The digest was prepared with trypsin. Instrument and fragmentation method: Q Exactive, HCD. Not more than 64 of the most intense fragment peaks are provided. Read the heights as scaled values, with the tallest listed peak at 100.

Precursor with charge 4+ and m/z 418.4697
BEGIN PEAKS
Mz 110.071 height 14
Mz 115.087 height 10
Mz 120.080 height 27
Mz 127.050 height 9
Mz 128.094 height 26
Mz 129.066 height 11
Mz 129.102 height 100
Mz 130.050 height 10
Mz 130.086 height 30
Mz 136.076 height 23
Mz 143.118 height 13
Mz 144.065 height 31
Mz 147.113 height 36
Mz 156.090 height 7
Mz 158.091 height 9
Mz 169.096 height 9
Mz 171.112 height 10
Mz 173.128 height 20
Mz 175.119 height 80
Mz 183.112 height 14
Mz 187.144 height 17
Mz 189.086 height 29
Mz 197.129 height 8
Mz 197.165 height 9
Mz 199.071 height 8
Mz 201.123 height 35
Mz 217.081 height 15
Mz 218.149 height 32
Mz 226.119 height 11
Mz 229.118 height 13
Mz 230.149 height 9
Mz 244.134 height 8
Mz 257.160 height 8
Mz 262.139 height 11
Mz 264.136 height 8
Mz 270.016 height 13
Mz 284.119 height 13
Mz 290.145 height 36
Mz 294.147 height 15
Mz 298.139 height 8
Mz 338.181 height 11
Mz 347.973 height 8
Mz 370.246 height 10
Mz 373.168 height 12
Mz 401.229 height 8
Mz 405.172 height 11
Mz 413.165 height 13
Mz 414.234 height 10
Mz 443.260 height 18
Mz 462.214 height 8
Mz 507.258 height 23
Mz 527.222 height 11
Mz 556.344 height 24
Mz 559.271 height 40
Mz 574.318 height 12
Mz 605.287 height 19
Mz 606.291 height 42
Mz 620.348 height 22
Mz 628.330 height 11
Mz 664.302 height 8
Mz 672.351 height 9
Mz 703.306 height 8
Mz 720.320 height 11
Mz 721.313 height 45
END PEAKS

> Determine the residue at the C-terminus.
That is lysine (K).

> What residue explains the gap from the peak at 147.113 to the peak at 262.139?
The residue matching the gap of 115.026 is aspartate (D), residue mass 115.027.

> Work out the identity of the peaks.
147.113 y1, 262.139 y2, 462.214 y4, 559.271 y5, 672.351 y6, 257.160 b2, 370.246 b3, 628.330 b5, 129.102 y1-H2O, 130.086 y1-NH3, 373.168 y3-H2O, 120.080 b2-H2O^2+

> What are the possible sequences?
KQLEEAGDKLPAEDK (prob. 99%)